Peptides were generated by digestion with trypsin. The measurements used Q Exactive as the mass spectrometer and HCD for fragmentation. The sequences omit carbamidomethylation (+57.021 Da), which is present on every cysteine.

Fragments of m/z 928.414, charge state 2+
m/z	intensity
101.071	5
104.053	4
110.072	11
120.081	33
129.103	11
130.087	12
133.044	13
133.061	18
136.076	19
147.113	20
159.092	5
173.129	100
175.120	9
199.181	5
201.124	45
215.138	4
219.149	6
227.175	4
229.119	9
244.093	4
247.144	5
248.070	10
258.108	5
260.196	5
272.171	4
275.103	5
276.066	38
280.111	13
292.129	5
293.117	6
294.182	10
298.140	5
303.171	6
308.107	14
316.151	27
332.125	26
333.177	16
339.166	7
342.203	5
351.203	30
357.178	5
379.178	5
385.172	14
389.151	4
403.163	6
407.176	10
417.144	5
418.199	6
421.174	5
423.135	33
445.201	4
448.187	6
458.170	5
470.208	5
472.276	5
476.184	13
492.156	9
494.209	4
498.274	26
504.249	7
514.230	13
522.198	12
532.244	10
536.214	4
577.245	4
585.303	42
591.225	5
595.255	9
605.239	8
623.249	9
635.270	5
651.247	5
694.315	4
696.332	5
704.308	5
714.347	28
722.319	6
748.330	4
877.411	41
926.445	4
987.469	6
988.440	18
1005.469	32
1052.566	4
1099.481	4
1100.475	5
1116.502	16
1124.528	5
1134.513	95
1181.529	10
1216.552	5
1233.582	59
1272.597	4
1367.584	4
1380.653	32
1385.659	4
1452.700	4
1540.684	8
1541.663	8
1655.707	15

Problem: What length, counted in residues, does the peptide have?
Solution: Peptide length = 15 residues.

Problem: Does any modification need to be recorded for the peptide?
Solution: No, none to report.

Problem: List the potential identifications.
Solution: SIDCFVEQYESFGFK
P(correct): 0.99

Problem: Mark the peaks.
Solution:
- 101.071: imm. Q
- 120.081: imm. F
- 129.103: y1-H2O
- 130.087: y1-NH3
- 133.044: imm. C(cam)
- 136.076: imm. Y
- 147.113: y1
- 173.129: a2
- 201.124: b2
- 219.149: internal-FV-CO
- 229.119: internal-ID
- 247.144: internal-FV
- 248.070: internal-DC-CO
- 258.108: internal-EQ
- 276.066: internal-DC
- 280.111: internal-CF-CO
- 292.129: internal-QY
- 294.182: y2
- 298.140: b3-H2O
- 308.107: internal-CF
- 316.151: b3
- 339.166: internal-VEQ-H2O
- 351.203: y3
- 357.178: internal-VEQ
- 389.151: internal-IDC
- 403.163: internal-EQY-H2O
- 407.176: internal-CFV
- 421.174: internal-EQY
- 423.135: internal-DCF
- 448.187: a4
- 458.170: b4-H2O
- 476.184: b4
- 498.274: y4
- 504.249: internal-FVEQ
- 536.214: internal-IDCF
- 585.303: y5
- 595.255: a5
- 605.239: b5-H2O
- 623.249: b5
- 696.332: y6-H2O
- 704.308: b6-H2O
- 714.347: y6
- 722.319: b6
- 877.411: y7
- 988.440: y8-NH3
- 1005.469: y8
- 1116.502: y9-H2O
- 1134.513: y9
- 1216.552: y10-NH3
- 1233.582: y10
- 1380.653: y11
- 1540.684: y12
- 1655.707: y13

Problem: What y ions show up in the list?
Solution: y1, y2, y3, y4, y5, y6, y7, y8, y9, y10, y11, y12 and y13.